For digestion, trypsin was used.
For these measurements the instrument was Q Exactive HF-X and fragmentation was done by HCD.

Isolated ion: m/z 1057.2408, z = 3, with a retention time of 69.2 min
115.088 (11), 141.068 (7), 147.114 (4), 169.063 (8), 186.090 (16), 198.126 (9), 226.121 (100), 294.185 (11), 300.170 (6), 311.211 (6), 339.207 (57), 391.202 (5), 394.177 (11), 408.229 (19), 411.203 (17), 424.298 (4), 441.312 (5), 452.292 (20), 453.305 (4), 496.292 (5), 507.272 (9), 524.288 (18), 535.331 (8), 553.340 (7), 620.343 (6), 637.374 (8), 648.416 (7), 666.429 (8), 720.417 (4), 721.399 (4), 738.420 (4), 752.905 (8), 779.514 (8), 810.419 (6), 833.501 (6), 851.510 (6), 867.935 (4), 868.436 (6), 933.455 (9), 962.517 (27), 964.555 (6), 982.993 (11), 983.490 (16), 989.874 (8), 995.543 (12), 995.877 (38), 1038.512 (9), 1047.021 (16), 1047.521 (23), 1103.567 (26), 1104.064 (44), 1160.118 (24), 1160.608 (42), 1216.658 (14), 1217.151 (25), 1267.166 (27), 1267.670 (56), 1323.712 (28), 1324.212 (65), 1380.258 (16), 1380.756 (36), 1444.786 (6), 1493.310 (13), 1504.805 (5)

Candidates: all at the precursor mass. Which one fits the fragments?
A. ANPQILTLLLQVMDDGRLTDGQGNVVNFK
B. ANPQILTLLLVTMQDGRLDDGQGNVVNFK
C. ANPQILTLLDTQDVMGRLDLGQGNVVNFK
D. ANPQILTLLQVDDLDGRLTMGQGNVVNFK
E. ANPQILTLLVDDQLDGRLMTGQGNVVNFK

(A)
Count the b and y ions that match: 23 for A, 17 for B, 16 for C, 16 for D and 16 for E.

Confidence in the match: 99%
Peak assignments: 147.114 = y1, 169.063 = b2-NH3, 186.090 = b2, 294.185 = y2, 339.207 = PQI internal, 391.202 = y3-NH3, 394.177 = b4-NH3, 408.229 = y3, 411.203 = b4, 441.312 = ILTL internal, 452.292 = PQIL internal, 496.292 = a5, 524.288 = b5, 553.340 = PQILT internal, 620.343 = b6-NH3, 637.374 = b6, 666.429 = PQILTL internal, 720.417 = y6, 721.399 = b7-NH3, 738.420 = b7, 752.905 = y14 2+, 810.419 = y15 2+, 833.501 = b8-H2O, 851.510 = b8, 867.935 = y16 2+, 868.436 = y16 2+ iso1, 933.455 = y17 2+, 962.517 = y9, 982.993 = y18 2+, 983.490 = y18 2+ iso1, 995.543 = y27 3+, 995.877 = y27 3+ iso1, 1038.512 = y19-NH3 2+, 1047.021 = y19 2+, 1047.521 = y19 2+ iso1, 1103.567 = y20 2+, 1104.064 = y20 2+ iso1, 1216.658 = y22 2+, 1217.151 = b23-NH3 2+, 1267.166 = y23 2+, 1267.670 = y23 2+ iso1, 1323.712 = y24 2+, 1324.212 = y24 2+ iso1, 1380.258 = y25 2+, 1380.756 = y25 2+ iso1, 1504.805 = y14